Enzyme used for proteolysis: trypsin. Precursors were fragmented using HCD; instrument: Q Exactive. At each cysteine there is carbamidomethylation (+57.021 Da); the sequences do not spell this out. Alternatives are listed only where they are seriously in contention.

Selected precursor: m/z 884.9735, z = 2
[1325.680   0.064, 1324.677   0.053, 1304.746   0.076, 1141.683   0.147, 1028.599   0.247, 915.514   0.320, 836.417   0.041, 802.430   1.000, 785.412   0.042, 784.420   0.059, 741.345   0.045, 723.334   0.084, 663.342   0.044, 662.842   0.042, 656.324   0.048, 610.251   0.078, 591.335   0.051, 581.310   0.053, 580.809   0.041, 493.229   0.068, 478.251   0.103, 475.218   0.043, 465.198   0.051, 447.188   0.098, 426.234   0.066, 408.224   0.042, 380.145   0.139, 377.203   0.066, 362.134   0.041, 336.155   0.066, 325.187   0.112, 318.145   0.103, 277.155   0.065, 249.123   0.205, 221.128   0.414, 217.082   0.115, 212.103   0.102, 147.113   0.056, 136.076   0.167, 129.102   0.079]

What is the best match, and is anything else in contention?
* TFSEYLLIPNLTTEK, firm

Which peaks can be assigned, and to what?
y1-H2O 129.102 | immonium Y 136.076 | y1 147.113 | internal PN 212.103 | internal SE 217.082 | a2 221.128 | b2 249.123 | internal YL 277.155 | b3-H2O 318.145 | internal IPN 325.187 | b3 336.155 | internal SEY-H2O 362.134 | y3 377.203 | internal SEY 380.145 | internal PNLT 426.234 | b4-H2O 447.188 | b4 465.198 | y4 478.251 | internal SEYL 493.229 | y5 591.335 | b5-H2O 610.251 | internal PNLTTE 656.324 | b6-H2O 723.334 | b6 741.345 | y7-H2O 784.420 | y7 802.430 | b7-H2O 836.417 | y8 915.514 | y9 1028.599 | y10 1141.683 | y11 1304.746